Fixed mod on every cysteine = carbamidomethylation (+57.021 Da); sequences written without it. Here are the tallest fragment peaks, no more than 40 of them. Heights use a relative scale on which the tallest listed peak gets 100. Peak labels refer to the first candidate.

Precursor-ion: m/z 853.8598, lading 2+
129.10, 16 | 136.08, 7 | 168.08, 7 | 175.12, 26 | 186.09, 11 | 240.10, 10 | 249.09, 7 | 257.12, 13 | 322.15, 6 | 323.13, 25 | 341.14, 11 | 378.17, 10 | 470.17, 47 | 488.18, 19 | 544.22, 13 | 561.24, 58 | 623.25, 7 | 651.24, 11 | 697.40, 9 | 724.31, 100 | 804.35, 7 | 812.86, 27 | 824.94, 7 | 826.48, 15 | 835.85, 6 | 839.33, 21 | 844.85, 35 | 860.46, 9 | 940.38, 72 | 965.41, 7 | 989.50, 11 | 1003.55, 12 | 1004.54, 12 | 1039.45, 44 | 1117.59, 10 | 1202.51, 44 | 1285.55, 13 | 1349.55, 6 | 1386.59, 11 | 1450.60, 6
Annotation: 175.12 (y1) | 561.24 (y4) | 724.31 (y5) | 839.33 (y6) | 940.38 (y7) | 1039.45 (y8) | 1202.51 (y9) | 1349.55 (y10) | 1450.60 (y11) | 186.09 (b2) | 257.12 (b3) | 544.22 (y4-NH3) | 1285.55 (y10-CH4SO) | 1386.59 (y11-CH4SO) | 168.08 (b2-H2O) | 240.10 (b3-NH3) | 341.14 (b4-NH3) | 488.18 (b5-NH3) | 651.24 (b6-NH3) | 844.85 (precursor-H2O²⁺) | 249.09 (int. TM(ox)) | 136.08 (imm. Y)
Hits:
1. QGATM(ox)YVTDYPCER (confidence 99%)
Chemical formula: C71H107N19O26S2
Calculated monoisotopic mass: 1705.7076 Da
Share of listed intensity explained: 69%
Bond coverage: 10 of 13
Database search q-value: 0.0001

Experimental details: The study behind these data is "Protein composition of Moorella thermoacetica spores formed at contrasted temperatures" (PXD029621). Organism(s): Moorella thermoacetica ATCC 39073. Conditions of this sample: strain: ATCC 39073; material: spores; treatment: sporulation at 55 °C; medium: meat liver agar; extract: total spore protein extract. The proteins had been digested by trypsin. Mass spectrometer Exactive Plus, fragmentation HCD.